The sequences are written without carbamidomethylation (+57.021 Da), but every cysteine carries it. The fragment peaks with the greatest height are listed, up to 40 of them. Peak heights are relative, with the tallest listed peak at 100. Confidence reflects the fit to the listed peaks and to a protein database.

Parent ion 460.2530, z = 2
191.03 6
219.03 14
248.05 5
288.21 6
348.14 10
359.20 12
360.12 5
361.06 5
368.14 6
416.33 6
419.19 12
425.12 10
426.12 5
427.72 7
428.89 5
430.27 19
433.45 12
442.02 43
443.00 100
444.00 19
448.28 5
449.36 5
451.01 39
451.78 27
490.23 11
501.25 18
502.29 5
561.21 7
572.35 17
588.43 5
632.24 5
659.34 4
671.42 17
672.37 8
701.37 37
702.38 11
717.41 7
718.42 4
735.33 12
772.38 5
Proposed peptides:
  FAEAAAALR [99%]
Mods: none
Mass error: -0.9 ppm
Explained intensity: 43%
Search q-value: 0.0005
Neutral mass: 918.491 Da
Order taken from the database: L8-R9
Peak assignments: 451.01 -> parent-H2O 2+; 701.37 -> y7; 430.27 -> y4; 501.25 -> y5; 572.35 -> y6; 219.03 -> b2; 419.19 -> b4; 359.20 -> y3; 702.38 -> y7 isotope; 490.23 -> b5; 348.14 -> b3; 561.21 -> b6; 717.41 -> a8; 288.21 -> y2; 191.03 -> a2; 632.24 -> b7; 502.29 -> y5 isotope; 772.38 -> y8

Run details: Cleaved with trypsin. Fragmentation was carried out by CID. The fragment scans are low resolution (about ±0.5 m/z).